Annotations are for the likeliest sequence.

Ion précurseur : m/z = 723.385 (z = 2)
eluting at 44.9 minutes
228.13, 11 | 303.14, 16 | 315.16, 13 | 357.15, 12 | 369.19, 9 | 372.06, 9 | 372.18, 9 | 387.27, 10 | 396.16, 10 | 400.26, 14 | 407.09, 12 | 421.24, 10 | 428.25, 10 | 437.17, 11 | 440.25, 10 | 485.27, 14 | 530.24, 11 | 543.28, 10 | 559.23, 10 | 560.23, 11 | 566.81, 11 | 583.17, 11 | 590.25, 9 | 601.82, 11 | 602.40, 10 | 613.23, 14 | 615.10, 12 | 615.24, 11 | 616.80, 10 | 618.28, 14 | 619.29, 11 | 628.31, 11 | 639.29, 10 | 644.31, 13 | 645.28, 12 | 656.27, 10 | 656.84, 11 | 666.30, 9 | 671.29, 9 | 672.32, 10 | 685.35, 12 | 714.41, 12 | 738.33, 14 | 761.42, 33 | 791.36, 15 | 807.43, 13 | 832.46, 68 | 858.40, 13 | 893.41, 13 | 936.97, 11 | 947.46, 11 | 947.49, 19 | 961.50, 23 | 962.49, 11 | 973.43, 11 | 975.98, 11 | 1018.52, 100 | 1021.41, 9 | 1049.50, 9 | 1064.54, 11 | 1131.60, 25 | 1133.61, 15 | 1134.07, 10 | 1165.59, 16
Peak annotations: 1018.52 [y9], 832.46 [y7], 761.42 [y6], 1131.60 [y10], 961.50 [y8], 485.27 [b6], 315.16 [b4], 685.35 [b8], 601.82 [y11^2+], 428.25 [b5], 387.27 [y3]
Matches: {"SGVALGEAC[Carbamidomethyl]TIVLR": "secure, 99%"}
Modifications: carbamidomethylation on C9 | Chemical formula: C61H108N18O20S | Theoretical neutral mass: 1444.7708 Da | Bonds covered: 7 of 13 | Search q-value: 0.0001 | Termini: one end was not made by the enzyme | Stretches of unproven order: S1-V3, C9-I11, V12-R14

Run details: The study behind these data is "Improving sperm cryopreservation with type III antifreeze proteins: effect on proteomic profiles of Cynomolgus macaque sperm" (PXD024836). Sample conditions: organism: Macaca fascicularis; material: sperm. Protease: trypsin. The mass spectrometer used for acquisition was timsTOF Pro.